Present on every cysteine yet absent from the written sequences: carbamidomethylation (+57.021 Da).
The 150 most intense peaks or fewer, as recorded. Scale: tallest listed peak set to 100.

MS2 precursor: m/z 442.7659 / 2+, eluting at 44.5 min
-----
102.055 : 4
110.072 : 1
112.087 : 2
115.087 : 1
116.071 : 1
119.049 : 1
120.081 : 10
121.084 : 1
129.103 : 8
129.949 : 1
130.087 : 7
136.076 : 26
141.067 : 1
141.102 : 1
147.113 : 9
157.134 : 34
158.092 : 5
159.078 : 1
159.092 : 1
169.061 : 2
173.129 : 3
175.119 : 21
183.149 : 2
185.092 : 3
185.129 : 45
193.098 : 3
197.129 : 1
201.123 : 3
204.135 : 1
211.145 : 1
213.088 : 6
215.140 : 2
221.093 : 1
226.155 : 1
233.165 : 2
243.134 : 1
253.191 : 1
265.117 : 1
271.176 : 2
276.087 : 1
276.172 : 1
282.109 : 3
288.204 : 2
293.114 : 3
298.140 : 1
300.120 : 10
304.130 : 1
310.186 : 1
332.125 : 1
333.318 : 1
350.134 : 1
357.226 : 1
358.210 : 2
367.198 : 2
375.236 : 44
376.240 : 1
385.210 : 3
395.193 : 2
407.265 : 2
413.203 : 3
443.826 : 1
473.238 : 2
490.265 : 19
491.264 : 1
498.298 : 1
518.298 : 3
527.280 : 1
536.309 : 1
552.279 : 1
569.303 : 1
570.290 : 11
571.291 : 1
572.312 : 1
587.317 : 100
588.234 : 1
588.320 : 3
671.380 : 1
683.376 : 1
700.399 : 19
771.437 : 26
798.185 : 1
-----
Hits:
1. IALPDSLR (0.99)
Elemental formula: C39H69N11O12 | Precursor error: +5.1 ppm | Share of listed intensity explained: 76% | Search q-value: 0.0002 | Protein: VWFA domain-containing protein (HMPREF9195_01818, A0AA87NQQ6) | Measured neutral mass: 883.517 Da | Residues the ladder does not order: none
Fragment annotation: y1 at 175.119; y2 at 288.204; y3 at 375.236; y4 at 490.265; y5 at 587.317; y6 at 700.399; y7 at 771.437; b2 at 185.129; y1-NH3 at 158.092; y2-NH3 at 271.176; y3-H2O at 357.226; y3-NH3 at 358.210; y4-NH3 at 473.238; y5-H2O at 569.303; y5-NH3 at 570.290; y6-NH3 at 683.376; a2 at 157.134; internal SL-CO at 173.129; internal LP-CO at 183.149; internal PD-CO at 185.092; internal SL at 201.123; internal LP at 211.145; internal PD at 213.088; internal PDS-H2O at 282.109; internal PDS at 300.120; internal LPDS at 413.203; imm. R-NH3 at 112.087; y3 isotope at 376.240; y4 isotope at 491.264; y5-NH3 isotope at 571.291; y5 isotope at 588.320

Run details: Sample conditions: material: cell pellet. The protease used was trypsin. The mass spectrometer used for acquisition was Q Exactive.